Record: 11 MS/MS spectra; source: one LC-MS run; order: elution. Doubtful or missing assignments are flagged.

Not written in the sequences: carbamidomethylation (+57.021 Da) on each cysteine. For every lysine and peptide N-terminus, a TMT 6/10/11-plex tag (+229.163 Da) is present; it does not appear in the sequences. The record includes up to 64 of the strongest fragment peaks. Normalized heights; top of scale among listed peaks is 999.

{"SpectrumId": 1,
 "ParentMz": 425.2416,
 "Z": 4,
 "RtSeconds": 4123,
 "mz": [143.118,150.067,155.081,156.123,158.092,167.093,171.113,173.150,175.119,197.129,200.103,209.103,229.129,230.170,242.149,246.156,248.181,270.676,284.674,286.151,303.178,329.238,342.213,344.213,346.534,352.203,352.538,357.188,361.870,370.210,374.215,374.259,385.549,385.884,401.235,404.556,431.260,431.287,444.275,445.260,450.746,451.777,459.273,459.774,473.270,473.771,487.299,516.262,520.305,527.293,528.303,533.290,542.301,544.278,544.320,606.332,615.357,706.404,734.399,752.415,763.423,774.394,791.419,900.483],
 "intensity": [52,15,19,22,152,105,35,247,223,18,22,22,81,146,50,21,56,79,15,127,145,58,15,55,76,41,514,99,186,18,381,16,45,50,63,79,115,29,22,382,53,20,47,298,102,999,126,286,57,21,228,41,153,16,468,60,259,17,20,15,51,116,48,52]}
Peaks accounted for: nothing assigned
Proposed sequence: none found

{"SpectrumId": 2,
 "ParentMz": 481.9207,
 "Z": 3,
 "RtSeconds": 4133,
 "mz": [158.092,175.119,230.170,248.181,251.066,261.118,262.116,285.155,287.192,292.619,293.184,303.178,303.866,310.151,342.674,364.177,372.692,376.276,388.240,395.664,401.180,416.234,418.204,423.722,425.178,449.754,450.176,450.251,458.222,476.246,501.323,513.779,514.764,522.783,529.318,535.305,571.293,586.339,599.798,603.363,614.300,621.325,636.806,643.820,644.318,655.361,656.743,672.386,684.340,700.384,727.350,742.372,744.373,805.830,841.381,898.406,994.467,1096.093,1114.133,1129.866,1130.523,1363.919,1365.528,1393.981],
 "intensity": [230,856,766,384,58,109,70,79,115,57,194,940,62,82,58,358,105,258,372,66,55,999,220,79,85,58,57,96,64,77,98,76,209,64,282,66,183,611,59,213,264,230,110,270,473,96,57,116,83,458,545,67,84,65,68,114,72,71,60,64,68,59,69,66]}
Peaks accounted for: 158.092 y1-NH3, 175.119 y1, 230.170 cleaved tag, 285.155 internal-IGN, 287.192 b1, 303.178 y3, 364.177 y7-NH3++, 372.692 y7++, 388.240 a2, 401.180 y4-NH3, 416.234 b2, 418.204 y4, 458.222 y9++, 476.246 p-NH3+++, 501.323 a3, 513.779 b8++, 514.764 y10++, 529.318 b3, 571.293 b9++, 586.339 b4, 599.798 b10++, 614.300 y6-NH3, 672.386 a5, 700.384 b5, 727.350 y7-NH3, 744.373 y7, 898.406 y9-NH3
Proposed sequence: GEIGNP(+15.99)GRDGAR
Posterior probability: 0.75
Next best: something else - 0.25

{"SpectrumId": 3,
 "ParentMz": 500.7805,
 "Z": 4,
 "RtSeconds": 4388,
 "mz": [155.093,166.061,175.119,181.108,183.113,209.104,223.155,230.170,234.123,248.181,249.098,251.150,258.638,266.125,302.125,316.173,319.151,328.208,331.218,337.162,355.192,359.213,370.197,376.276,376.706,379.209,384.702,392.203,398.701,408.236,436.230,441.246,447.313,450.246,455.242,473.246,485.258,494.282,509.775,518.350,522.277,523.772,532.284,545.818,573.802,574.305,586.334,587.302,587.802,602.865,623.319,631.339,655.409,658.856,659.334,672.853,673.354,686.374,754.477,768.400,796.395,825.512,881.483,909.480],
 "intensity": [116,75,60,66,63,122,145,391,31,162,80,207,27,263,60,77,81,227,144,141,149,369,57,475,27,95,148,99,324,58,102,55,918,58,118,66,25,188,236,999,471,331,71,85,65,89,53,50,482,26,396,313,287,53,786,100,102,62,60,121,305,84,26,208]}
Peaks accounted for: 181.108 internal-HA-CO, 209.104 internal-HA, 223.155 internal-HL-CO, 230.170 cleaved tag, 251.150 internal-HL, 266.125 internal-HQ, 328.208 y4++, 331.218 a1, 337.162 internal-HQA, 359.213 b1, 376.276 y1, 379.209 internal-LHQ, 392.203 b7+++, 398.701 b4++, 436.230 internal-HQAV, 447.313 y2, 450.246 internal-LHQA, 455.242 b5++, 494.282 a2, 518.350 y3, 522.277 b2, 523.772 b6++, 545.818 y8++, 587.802 b7++, 623.319 b8++, 631.339 a3, 655.409 y4, 659.334 b3, 672.853 b9++, 673.354 b9++ M+1, 754.477 y5, 768.400 a4, 796.395 b4, 825.512 y6, 881.483 a5, 909.480 b5
Proposed sequence: EYHHLHQAVHAAK as its M+1 isotope
Posterior probability: 0.99

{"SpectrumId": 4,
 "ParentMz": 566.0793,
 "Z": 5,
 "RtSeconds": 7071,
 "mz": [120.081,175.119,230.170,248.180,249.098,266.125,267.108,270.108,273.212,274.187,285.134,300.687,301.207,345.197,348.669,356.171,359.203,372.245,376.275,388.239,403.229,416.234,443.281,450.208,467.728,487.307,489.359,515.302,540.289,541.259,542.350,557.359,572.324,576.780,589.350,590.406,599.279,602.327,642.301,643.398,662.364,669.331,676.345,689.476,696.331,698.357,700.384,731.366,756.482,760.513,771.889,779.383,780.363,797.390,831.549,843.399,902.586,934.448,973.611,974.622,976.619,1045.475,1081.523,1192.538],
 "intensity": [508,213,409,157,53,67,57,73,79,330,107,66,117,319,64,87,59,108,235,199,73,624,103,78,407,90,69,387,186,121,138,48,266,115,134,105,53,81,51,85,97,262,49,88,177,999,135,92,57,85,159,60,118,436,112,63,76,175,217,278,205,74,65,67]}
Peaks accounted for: 120.081 immonium F, 175.119 y1, 230.170 cleaved tag, 249.098 internal-EH-H2O, 266.125 internal-HQ, 267.108 internal-EH, 274.187 y2, 285.134 internal-FH, 345.197 b1, 356.171 internal-AFH, 388.239 a2, 403.229 y3, 416.234 b2, 467.728 y7++, 487.307 a3, 515.302 b3, 540.289 y4, 541.259 y8++, 572.324 b4, 576.780 y9++, 599.279 internal-PRETD, 642.301 y10++, 669.331 y5, 696.331 internal-PPRETD, 698.357 b11++, 700.384 b5, 771.889 b12++, 779.383 y6-H2O, 780.363 y6-NH3, 797.390 y6, 934.448 y7, 1081.523 y8
Proposed sequence: DAVGQPPRETDFMAFHQEHEVR as its M+1 isotope
Posterior probability: 0.99

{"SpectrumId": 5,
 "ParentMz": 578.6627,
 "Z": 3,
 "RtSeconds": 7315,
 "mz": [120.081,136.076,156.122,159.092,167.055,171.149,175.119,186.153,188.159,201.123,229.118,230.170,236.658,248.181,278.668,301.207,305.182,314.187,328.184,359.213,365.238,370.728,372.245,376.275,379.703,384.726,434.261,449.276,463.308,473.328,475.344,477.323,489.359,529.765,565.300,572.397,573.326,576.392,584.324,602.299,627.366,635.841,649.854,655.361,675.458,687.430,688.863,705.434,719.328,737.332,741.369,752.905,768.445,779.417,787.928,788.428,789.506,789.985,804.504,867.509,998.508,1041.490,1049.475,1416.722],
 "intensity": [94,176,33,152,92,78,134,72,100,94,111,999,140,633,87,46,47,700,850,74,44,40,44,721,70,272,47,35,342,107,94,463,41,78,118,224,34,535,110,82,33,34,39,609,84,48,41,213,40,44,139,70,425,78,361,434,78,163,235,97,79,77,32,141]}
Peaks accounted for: 159.092 immonium W, 230.170 cleaved tag, 359.213 b1, 376.275 y1, 379.703 b4++, 463.308 y2, 529.765 b6++, 576.392 y3, 602.299 b3, 635.841 b8++, 675.458 y4, 741.369 b4-NH3, 789.506 y5, 1041.490 b6-NH3
Proposed sequence: ENERWNVISK as its M+1 isotope
Posterior probability: 0.99

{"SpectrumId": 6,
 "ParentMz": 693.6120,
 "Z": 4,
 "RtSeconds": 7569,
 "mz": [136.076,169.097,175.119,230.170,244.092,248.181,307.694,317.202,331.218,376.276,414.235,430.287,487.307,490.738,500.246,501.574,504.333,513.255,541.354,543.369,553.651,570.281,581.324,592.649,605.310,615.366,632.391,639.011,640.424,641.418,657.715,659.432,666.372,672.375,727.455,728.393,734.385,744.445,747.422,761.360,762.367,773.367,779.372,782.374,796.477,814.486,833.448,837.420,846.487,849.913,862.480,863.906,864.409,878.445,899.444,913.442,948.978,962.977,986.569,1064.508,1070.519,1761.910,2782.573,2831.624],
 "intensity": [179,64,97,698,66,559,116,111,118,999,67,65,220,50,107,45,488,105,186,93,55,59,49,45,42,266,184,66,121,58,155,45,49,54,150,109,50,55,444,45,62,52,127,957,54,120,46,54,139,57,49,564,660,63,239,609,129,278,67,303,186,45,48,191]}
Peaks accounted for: 136.076 immonium Y, 230.170 cleaved tag, 244.092 internal-DQ, 317.202 b1, 376.276 y1, 487.307 y2-NH3, 500.246 internal-DERV, 504.333 y2, 605.310 b5, 615.366 y3-NH3, 632.391 y3, 747.422 y4, 761.360 b7-H2O, 762.367 b7-H2O M+1, 773.367 b14-H2O++, 779.372 b7, 782.374 b14++, 846.487 y5, 863.906 b15++, 864.409 b15++ M+1, 878.445 b8, 913.442 b16++, 962.977 b17++, 1064.508 b10
Proposed sequence: SSGSGSSVADERVDYVVVDQQK as its M+1 isotope
Posterior probability: 0.99

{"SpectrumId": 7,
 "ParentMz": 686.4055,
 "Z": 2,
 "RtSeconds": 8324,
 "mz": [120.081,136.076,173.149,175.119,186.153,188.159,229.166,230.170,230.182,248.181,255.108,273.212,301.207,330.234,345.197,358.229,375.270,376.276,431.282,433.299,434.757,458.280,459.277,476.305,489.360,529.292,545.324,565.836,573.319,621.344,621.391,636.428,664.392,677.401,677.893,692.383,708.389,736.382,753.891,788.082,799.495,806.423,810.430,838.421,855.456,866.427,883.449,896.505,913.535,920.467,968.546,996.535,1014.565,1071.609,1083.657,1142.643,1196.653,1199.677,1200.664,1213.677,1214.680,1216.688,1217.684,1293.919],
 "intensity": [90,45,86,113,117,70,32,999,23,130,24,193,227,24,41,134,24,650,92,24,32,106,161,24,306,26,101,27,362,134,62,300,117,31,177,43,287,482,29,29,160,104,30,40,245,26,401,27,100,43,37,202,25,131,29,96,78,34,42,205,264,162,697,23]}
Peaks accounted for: 120.081 immonium F, 136.076 immonium Y, 230.170 cleaved tag, 273.212 a1, 301.207 b1, 330.234 a2, 358.229 b2, 376.276 y1, 431.282 a3, 459.277 b3, 489.360 y2, 545.324 a4, 573.319 b4, 636.428 y3, 677.401 p-H2O++, 677.893 p-NH3++, 708.389 a5, 736.382 b5, 799.495 y4, 855.456 a6, 866.427 b6-NH3, 883.449 b6, 896.505 y5-NH3, 913.535 y5, 968.546 a7, 996.535 b7, 1071.609 y7
Proposed sequence: AGTNYFIK
Posterior probability: 0.99

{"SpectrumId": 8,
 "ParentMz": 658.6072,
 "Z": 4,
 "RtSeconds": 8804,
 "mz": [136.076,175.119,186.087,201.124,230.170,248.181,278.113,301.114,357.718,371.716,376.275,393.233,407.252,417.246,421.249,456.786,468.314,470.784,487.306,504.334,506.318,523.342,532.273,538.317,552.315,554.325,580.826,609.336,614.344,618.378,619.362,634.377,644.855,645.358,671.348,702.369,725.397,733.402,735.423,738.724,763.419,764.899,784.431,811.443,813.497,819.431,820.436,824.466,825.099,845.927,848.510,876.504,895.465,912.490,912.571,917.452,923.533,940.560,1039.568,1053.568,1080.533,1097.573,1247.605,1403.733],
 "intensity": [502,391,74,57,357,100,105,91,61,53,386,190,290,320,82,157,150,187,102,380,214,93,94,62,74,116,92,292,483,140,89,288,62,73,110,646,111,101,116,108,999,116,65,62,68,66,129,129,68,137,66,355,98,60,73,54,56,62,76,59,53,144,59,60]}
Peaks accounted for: 136.076 immonium Y, 175.119 y1, 186.087 internal-GQ, 230.170 cleaved tag, 278.113 internal-YGG, 301.114 internal-GGAD, 371.716 b4++, 417.246 y3, 421.249 b5++, 468.314 b2-NH3, 470.784 b6++, 532.273 y4, 552.315 b7++, 580.826 b8++, 609.336 b9++, 614.344 y10++, 644.855 b10++, 645.358 b10++ M+1, 671.348 y5-NH3, 702.369 b11++, 725.397 b4-NH3, 738.724 b18+++, 784.431 y6-NH3, 819.431 b20+++, 824.466 b5-NH3, 845.927 y15++, 895.465 y16++, 912.490 y7-NH3, 912.571 a6, 923.533 b6-NH3, 940.560 b6, 1039.568 y8-H2O, 1097.573 y9-NH3, 1403.733 b11
Proposed sequence: VRPCVVYGGADIGQQIRDLER as its M+1 isotope
Posterior probability: 0.99

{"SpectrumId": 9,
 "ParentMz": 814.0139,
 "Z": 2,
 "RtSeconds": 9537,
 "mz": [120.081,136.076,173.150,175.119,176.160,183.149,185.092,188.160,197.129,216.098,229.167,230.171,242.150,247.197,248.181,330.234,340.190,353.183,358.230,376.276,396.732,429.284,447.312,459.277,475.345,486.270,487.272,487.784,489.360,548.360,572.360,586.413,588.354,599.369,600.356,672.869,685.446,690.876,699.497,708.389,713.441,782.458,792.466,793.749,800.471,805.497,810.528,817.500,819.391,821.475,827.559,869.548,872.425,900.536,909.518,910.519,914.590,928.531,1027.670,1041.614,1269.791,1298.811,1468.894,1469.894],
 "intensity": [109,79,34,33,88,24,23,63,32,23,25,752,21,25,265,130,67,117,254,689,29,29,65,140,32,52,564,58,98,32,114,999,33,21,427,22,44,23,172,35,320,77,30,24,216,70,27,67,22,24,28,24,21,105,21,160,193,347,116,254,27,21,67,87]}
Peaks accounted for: 216.098 internal-SQ, 230.171 cleaved tag, 242.150 internal-QL, 330.234 a1, 358.230 b1, 376.276 y1, 459.277 a2, 487.272 b2, 489.360 y2, 572.360 a3, 586.413 y3, 600.356 b3, 685.446 a4, 699.497 y4, 713.441 b4, 782.458 b5-H2O, 800.471 b5, 805.497 p-NH3++, 810.528 y5-NH3, 827.559 y5, 900.536 a6, 910.519 b6-H2O, 914.590 y6, 928.531 b6, 1027.670 y7, 1041.614 b7, 1269.791 y9
Proposed sequence: QEILSQLPIK
Posterior probability: 0.99

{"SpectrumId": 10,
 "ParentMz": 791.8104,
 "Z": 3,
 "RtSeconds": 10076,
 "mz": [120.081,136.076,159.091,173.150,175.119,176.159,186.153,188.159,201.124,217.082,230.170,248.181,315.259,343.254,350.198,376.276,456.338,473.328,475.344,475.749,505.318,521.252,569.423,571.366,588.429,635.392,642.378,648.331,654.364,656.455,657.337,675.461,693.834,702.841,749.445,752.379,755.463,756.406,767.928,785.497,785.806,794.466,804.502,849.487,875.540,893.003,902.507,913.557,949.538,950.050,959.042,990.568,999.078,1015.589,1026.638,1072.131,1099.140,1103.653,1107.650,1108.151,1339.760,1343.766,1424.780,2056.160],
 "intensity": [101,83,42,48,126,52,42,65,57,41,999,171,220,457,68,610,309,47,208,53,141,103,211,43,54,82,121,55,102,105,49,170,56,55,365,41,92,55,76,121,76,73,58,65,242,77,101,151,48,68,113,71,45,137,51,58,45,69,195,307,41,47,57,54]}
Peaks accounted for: 201.124 internal-LS, 217.082 internal-SE, 230.170 cleaved tag, 315.259 a1, 343.254 b1, 376.276 y1, 456.338 b2, 475.344 y2, 569.423 b3, 588.429 y3, 635.392 b9++, 656.455 b4, 675.461 y4, 749.445 b11++, 785.497 b5, 785.806 p-NH3+++, 794.466 y12++, 804.502 y5, 849.487 b13++, 875.540 y6, 893.003 b14++, 902.507 y14++, 913.557 b6, 949.538 b15++, 950.050 y15-H2O++, 959.042 y15++, 990.568 y7, 999.078 b16++, 1015.589 y16++, 1026.638 b7, 1103.653 y8
Proposed sequence: LLLSEQLSRLDAESLVK as its M+1 isotope
Posterior probability: 0.99

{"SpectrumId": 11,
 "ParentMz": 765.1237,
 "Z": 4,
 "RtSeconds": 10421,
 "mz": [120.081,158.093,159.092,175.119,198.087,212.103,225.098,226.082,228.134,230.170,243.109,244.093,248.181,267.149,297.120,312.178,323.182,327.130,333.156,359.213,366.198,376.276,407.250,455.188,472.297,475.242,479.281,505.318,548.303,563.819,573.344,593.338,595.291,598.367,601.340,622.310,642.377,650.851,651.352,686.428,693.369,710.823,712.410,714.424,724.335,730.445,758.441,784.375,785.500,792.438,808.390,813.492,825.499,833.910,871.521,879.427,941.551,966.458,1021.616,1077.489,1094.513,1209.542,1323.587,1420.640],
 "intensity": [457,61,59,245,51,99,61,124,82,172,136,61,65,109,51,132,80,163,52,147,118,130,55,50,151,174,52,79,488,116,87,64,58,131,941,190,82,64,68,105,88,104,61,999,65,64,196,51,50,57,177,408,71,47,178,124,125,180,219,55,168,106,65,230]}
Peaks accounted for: 120.081 immonium F, 158.093 y1-NH3, 159.092 immonium W, 175.119 y1, 212.103 internal-PN, 228.134 internal-VQ, 230.170 cleaved tag, 243.109 internal-QN, 244.093 internal-DQ, 312.178 y2, 327.130 internal-DPN, 333.156 internal-NAF, 359.213 b1, 455.188 internal-PNDQ, 472.297 b2, 475.242 y3, 573.344 a3, 601.340 b3, 622.310 y4, 686.428 a4, 710.823 y11++, 714.424 b4, 785.500 a5, 808.390 y5, 813.492 b5, 879.427 y6, 941.551 b6, 966.458 y7, 1077.489 y8-NH3, 1094.513 y8, 1209.542 y9, 1323.587 y10, 1420.640 y11
Proposed sequence: ELELVQNAFFTDPNDQSAWFYHR as its M+1 isotope
Posterior probability: 0.99

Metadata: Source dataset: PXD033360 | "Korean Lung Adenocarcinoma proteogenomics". The sample comes from Homo sapiens. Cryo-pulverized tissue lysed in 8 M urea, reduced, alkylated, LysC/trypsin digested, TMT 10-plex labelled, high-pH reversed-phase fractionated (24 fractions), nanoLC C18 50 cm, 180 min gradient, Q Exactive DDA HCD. Recorded for this sample: material: lung tissue; clinical group: never-smoker lung adenocarcinoma without EGFR or ALK alteration; extract: tryptic peptides, high-pH reversed-phase fraction, global proteome; fraction: 18. Digestion protease: trypsin. Fragment spectra were generated by HCD and measured on Q Exactive.